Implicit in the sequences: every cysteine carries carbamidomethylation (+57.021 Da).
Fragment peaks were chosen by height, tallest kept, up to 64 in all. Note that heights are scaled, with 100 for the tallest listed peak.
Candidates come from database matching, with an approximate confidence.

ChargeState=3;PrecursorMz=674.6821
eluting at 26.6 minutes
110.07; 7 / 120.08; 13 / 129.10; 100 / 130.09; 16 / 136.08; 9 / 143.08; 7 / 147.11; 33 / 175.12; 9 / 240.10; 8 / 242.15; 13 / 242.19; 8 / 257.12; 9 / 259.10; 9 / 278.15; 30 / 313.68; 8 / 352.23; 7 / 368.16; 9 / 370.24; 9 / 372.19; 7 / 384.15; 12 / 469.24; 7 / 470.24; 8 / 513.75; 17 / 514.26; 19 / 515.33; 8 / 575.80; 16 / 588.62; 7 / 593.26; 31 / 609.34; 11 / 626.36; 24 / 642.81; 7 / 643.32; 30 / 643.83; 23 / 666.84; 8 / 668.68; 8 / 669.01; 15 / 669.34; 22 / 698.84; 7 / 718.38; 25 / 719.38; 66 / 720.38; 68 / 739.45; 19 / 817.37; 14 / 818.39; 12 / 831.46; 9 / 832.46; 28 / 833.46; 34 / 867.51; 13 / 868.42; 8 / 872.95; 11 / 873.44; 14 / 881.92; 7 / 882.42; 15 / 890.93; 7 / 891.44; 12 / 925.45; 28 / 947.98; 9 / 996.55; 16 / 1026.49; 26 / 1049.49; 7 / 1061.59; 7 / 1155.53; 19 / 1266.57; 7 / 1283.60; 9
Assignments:
ion	m/z
y1	147.11
y2	278.15
y5	593.26
y7	868.42
y8	925.45
y9	1026.49
y9++	513.75
y10	1155.53
y11	1283.60
y12++	698.84
y15++	890.93
b2	242.19
b3	370.24
b5	626.36
b5++	313.68
b6	739.45
b7	867.51
b8	996.55
b15++	872.95
y1-H2O	129.10
y1-NH3	130.09
y11-NH3	1266.57
y14-NH3++	818.39
y15-H2O++	881.92
y15-NH3++	882.42
b3-H2O	352.23
b5-NH3	609.34
precursor-H2O+++	668.68
precursor-NH3+++	669.01
internal-LQ	242.15
internal-QQ	257.12
imm(F)	120.08
y9++ M+1	514.26
precursor-NH3+++ M+1	669.34
y15++ M+1	891.44
ID: KLQQQLQETGFKGEEMK
Reliability: 99%
PTMs: none; Formula: C87H144N24O29S; Calculated mass: 2021.0252 Da; Matched intensity: 56%; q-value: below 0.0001; Measured neutral mass: 2021.024 Da

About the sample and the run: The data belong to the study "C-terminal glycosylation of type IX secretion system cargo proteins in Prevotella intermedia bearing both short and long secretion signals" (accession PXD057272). The sample material stems from Prevotella intermedia ATCC 25611 = DSM 20706. Sample details: strain: ATCC 25611; medium: brain-heart infusion and tryptic soy broth with hemin, vitamin K and cysteine; time: 24 h growth. The digesting enzyme was trypsin. Instrument | Orbitrap Fusion Lumos.